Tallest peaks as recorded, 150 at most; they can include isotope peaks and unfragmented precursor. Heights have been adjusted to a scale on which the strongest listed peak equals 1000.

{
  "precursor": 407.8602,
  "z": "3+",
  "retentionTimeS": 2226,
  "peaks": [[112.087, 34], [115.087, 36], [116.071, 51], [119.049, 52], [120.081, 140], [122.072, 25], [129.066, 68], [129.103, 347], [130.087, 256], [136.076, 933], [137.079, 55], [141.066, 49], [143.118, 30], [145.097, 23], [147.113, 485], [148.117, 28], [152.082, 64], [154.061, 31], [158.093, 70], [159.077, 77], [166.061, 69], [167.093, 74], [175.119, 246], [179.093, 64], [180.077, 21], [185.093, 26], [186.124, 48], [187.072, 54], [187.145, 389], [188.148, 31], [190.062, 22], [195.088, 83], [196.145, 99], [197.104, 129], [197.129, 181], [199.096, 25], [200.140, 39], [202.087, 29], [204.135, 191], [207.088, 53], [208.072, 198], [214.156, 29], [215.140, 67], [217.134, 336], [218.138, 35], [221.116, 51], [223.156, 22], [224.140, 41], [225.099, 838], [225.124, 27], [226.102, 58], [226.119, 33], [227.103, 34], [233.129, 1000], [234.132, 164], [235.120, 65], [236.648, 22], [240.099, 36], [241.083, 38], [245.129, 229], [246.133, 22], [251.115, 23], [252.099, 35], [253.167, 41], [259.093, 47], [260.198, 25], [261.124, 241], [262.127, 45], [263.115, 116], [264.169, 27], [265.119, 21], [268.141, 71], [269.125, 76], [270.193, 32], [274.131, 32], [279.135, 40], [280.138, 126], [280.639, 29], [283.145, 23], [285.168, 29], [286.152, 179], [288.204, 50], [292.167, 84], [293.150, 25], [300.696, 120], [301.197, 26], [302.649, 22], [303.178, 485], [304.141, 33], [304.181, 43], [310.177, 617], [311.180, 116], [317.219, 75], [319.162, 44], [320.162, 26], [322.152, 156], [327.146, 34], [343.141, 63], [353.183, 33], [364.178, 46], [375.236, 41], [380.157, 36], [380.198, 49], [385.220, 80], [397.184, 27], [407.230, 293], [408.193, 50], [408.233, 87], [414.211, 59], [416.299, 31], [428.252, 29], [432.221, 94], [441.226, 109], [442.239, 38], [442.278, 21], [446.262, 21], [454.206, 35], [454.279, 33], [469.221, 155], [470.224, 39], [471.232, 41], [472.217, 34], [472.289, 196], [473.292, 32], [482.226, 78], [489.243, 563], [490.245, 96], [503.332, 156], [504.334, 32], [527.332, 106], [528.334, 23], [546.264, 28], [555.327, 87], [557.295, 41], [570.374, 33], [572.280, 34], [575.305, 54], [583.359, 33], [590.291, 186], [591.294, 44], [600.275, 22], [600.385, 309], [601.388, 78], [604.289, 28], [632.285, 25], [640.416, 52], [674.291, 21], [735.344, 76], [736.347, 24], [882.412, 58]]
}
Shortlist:
- SHPFYTGEQR | high
Modified residues: none; Chemical formula: C54H76N16O17; Calculated mass: 1220.5574 Da; Precursor mass error: +1.1 ppm; Cleavages seen: 8 of 9; From protein: Large ribosomal subunit protein bL31 (rpmE, Q8RG36); Location: 52-61; Residues the ladder does not order: S1-H2
Peak assignments: 136.076 Y immonium; 225.099 b2; 489.243 y4; 303.178 y2; 175.119 y1; 590.291 y5; 286.152 y2-NH3; 322.152 b3; 469.221 b4; 120.081 F immonium; 197.104 a2; 441.226 a4; 490.245 y4 M+1; 432.221 y3; 735.344 y6-H2O; 158.093 y1-NH3; 414.211 y3-H2O; 226.102 b2 M+1; 882.412 y7-H2O; 137.079 Y immonium M+1; 207.088 b2-H2O; 408.193 internal PFY; 591.294 y5 M+1; 304.181 y2 M+1; 471.232 y4-H2O; 470.224 b4 M+1; 572.280 y5-H2O; 472.217 y4-NH3; 112.087 R-NH3 immonium; 304.141 b3-H2O; 285.168 y2-H2O; 604.289 a5; 632.285 b5; 736.347 y6-H2O M+1

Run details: Sample origin: Fusobacterium nucleatum subsp. nucleatum ATCC 23726. Recorded for this sample: strain: ATCC 23726; material: cells; genome: NZ_CP028109.1. Cleavage enzyme: trypsin. Spectra were acquired by HCD fragmentation; the instrument was Orbitrap Fusion.